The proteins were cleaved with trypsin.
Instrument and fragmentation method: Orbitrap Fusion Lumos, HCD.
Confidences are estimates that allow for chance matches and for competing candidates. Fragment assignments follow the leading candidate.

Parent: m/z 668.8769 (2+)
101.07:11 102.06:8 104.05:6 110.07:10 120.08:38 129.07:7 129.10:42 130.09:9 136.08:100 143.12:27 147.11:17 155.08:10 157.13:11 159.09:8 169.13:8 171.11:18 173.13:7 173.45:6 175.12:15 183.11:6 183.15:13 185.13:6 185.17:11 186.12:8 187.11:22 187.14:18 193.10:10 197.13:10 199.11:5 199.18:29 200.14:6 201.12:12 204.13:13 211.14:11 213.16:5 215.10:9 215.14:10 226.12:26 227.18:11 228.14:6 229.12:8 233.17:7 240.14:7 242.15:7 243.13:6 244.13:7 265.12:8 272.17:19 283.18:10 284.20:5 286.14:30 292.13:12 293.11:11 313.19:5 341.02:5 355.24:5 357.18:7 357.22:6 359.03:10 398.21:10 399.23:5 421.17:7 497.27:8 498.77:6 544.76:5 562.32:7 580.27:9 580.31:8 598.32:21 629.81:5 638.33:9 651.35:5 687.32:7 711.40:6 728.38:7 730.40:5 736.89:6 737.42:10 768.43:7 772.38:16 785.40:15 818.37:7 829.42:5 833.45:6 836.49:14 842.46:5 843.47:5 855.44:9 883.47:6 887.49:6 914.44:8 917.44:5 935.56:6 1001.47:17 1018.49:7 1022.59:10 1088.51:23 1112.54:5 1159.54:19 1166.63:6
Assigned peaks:
y1 +K: 147.11
y6: 737.42
y7 +V: 836.49
y8 +V: 935.56
y9 +S: 1022.59
b3 +GSV: 244.13
y1-H2O: 129.10
y1-NH3: 130.09
b3-H2O: 226.12
immonium Y: 136.08
Ranking:
  GSVASVVYNTLVK [0.99]
Chemical formula: C60H101N15O19
Calculated monoisotopic mass: 1335.7398 Da
Error: -0.4 ppm
Cleavages seen: 6 of 12
Measured neutral mass: 1335.739 Da
Order taken from the database: G1-V3, Y8-V12
Another precursor seems to contribute: AGYEPGKDVTIGLDVASSEFYRDGK/4 at m/z 669.33, with b2 129.07, y2 204.13, b3 292.13, b4 421.17, y5 638.33, y6 785.40, b8 818.37, y7 914.44, b9 917.44, y8 1001.47, b10 1018.49, y9 1088.51, y10 1159.54